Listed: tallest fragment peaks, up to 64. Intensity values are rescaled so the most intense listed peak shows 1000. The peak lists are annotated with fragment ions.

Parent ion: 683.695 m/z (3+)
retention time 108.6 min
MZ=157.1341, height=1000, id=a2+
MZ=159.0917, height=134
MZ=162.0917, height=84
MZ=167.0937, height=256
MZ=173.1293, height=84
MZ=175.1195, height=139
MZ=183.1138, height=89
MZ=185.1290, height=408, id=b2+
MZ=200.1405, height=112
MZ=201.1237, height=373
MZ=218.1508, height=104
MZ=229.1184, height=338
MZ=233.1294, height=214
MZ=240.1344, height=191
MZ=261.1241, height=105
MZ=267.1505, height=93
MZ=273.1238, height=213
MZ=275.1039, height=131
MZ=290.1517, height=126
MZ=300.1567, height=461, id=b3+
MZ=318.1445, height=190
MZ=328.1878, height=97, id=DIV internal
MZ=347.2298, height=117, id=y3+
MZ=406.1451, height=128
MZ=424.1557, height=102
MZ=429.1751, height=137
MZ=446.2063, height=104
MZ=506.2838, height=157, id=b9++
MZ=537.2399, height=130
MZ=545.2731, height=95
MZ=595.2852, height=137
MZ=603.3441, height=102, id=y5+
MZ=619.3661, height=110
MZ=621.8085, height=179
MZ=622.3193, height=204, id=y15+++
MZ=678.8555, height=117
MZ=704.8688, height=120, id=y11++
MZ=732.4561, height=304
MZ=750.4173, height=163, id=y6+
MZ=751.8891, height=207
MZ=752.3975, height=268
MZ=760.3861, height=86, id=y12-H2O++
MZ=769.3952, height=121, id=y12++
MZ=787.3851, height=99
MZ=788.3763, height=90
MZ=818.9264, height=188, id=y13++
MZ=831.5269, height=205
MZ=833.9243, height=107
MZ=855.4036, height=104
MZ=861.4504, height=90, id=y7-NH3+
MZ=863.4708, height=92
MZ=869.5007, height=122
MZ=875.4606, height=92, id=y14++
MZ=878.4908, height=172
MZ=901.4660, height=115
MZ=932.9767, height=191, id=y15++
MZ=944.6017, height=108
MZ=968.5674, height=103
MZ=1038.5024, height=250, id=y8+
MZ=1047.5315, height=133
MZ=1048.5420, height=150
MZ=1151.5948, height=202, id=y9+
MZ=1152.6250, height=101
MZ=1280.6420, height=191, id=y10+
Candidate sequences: {"ALDIVEKELC[+57.0215]QFQQSIK": 0.99}
PTMs: carbamidomethylation on C10; Molecular formula: C90H149N23O29S; Calculated mass: 2048.0612 Da; Explained intensity: 39%; Backbone bonds with an ion: 11 of 16; Protein: Oligomycin sensitivity conferral protein (733114, Q1HPX2); Observed mass: 2048.063 Da; Order taken from the database: A1-L2, C10-Q11, S15-K17

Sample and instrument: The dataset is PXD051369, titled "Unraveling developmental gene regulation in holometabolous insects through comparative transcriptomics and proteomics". The specimen is from Bombyx mori. Experimental condition: material: whole animal; time: pupa, day 3 post-pupation; stage: pupa. The peptides come from proteins digested with trypsin. Note that the data were acquired on Orbitrap Exploris 480 with HCD fragmentation.